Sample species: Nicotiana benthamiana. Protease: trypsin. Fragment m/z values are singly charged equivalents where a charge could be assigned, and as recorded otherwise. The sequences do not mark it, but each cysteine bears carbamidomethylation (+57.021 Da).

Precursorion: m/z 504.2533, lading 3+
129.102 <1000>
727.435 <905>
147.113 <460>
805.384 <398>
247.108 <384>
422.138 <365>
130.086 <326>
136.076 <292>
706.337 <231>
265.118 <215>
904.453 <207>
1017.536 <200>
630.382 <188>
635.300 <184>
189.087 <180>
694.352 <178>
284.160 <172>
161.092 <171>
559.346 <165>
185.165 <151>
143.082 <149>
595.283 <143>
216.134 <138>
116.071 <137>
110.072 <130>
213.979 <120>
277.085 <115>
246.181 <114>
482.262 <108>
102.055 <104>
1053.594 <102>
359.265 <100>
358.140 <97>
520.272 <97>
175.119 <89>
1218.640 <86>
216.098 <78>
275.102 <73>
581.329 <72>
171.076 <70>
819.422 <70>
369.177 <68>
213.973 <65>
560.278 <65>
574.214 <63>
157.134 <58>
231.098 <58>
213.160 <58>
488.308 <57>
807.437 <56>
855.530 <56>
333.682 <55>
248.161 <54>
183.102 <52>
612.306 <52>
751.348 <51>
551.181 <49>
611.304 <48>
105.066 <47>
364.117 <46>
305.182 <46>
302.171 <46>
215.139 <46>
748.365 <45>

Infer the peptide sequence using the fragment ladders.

The neutral mass is 1509.738 Da for the 3+ precursor at m/z 504.2533.

y ions read from the C-terminal end; the starting point is water plus a proton (19.018):
y1 147.113: +128.095 = K
y2 246.181: +99.068 = V
y3 359.265: +113.084 = L/I
y4 488.308: +129.043 = E
y5 559.346: +71.038 = A
y6 630.382: +71.036 = A
y7 727.435: +97.053 = P
y8 855.530: +128.095 = K
y? 1218.640: +363.110 = an unresolved gap
MH+ exceeds the last y ion by 292.11, corresponding to a gap (could be E + Y, in either order)

So far the sequence reads {292.11}{363.110}KPAAELVK, with masses in place of the unread parts. L is written for L/I.

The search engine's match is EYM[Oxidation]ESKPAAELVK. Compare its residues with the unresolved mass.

The gap of 292.11 is EY, calculated 292.106.
The gap of 363.110 is M[Oxidation]ES, calculated 363.110.
Whole peptide: calculated 1509.738 Da, measured 1509.738.

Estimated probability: 0.99
Ion assignments:
102.055: a1
129.102: y1-H2O
130.086: y1-NH3
136.076: Y immonium
147.113: y1
246.181: y2
265.118: a2
275.102: b2-H2O
359.265: y3
364.117: internal M[Oxidation]ES
369.177: internal PAAE
422.138: b3-H2O
482.262: internal PAAEL
488.308: y4
551.181: b4-H2O
559.346: y5
581.329: internal PAAELV
630.382: y6
727.435: y7
855.530: y8
1053.594: y10-H2O
1218.640: y11